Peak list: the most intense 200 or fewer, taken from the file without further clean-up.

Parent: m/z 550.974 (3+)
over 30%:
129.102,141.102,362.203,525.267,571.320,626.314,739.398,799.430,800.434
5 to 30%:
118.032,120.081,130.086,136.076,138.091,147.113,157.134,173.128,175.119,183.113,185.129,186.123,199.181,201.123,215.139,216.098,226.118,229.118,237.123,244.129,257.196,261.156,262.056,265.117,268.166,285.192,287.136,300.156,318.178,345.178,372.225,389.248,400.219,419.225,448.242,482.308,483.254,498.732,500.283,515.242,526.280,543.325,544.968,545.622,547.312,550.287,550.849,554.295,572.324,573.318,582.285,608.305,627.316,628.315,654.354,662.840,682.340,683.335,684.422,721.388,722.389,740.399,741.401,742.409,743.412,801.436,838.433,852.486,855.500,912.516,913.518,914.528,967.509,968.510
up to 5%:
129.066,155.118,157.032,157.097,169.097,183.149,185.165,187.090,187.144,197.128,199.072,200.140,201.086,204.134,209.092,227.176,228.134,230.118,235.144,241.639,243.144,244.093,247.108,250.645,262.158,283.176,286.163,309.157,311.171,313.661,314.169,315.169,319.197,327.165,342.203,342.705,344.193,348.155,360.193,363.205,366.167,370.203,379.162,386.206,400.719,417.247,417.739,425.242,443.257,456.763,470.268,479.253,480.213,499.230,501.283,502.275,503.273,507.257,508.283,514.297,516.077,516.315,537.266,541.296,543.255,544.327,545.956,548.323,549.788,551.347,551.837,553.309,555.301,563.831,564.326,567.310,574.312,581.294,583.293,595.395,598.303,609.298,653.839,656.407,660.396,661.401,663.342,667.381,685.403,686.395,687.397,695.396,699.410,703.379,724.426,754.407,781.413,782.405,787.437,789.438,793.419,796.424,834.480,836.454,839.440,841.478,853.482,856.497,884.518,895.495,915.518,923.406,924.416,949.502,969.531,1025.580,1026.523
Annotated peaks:
147.113 → y1 +K
261.156 → y2 +N
362.203 → y3 +T
525.267 → y4 +Y
626.314 → y5 +T
313.661 → y5 2+
739.398 → y6 +L
370.203 → y6 2+
852.486 → y7 +I
967.509 → y8 +D
186.123 → b1 +[+57.0215]-K
285.192 → b2 +V
372.225 → b3 +S
500.283 → b4 +Q
250.645 → b4 2+
571.320 → b5 +A
286.163 → b5 2+
799.430 → b7 +LD
400.219 → b7 2+
912.516 → b8 +I
456.763 → b8 2+
563.831 → b10 2+ +LT
129.102 → y1-H2O
130.086 → y1-NH3
243.144 → y2-H2O
244.129 → y2-NH3
344.193 → y3-H2O
345.178 → y3-NH3
507.257 → y4-H2O
608.305 → y5-H2O
721.388 → y6-H2O
417.739 → y7-H2O 2+
949.502 → y8-H2O
567.310 → y10-H2O 2+
268.166 → b2-NH3
483.254 → b4-NH3
241.639 → b4-H2O 2+
553.309 → b5-H2O
554.295 → b5-NH3
667.381 → b6-NH3
781.413 → b7-H2O
782.405 → b7-NH3
895.495 → b8-NH3
257.196 → a2
543.325 → a5
884.518 → a8
544.968 → parent-H2O 3+
157.134 → int(AL-CO)
185.129 → int(AL)
187.144 → int(LT-CO)
197.128 → int(LT-H2O)
199.181 → int(IL-CO)
201.123 → int(LD-CO)
215.139 → int(LT)
216.098 → int(SQ)
227.176 → int(IL)
229.118 → int(LD)
237.123 → int(TY-CO)
247.108 → int(TY-H2O)
265.117 → int(TY)
287.136 → int(SQA)
300.156 → int(ALD)
342.203 → int(LDI)
348.155 → int(TYT-H2O)
366.167 → int(TYT)
379.162 → int(YTN)
386.206 → int(VSQA)
479.253 → int(LTYT)
136.076 → Imm-Y
262.158 → y2 isotope
363.205 → y3 isotope
400.719 → b7 2+ isotope
501.283 → b4 isotope
544.327 → a5 isotope
555.301 → b5-NH3 isotope
572.324 → b5 isotope
627.316 → y5 isotope
628.315 → y5 2nd isotope
722.389 → y6-H2O isotope
740.399 → y6 isotope
741.401 → y6 2nd isotope
800.434 → b7 isotope
801.436 → b7 2nd isotope
853.482 → y7 isotope
913.518 → b8 isotope
914.528 → b8 2nd isotope
968.510 → y8 isotope
Proposed sequence: [+57.0215]-KVSQALDILTYTNK, probability 80% / K[+57.0215]VSQALDILTYTNK, probability 10%
Observed mass: 1649.900 Da

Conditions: Recorded for this sample: method: data-dependent acquisition. Digestion was done with trypsin. The technique used to fragment the peptides was HCD.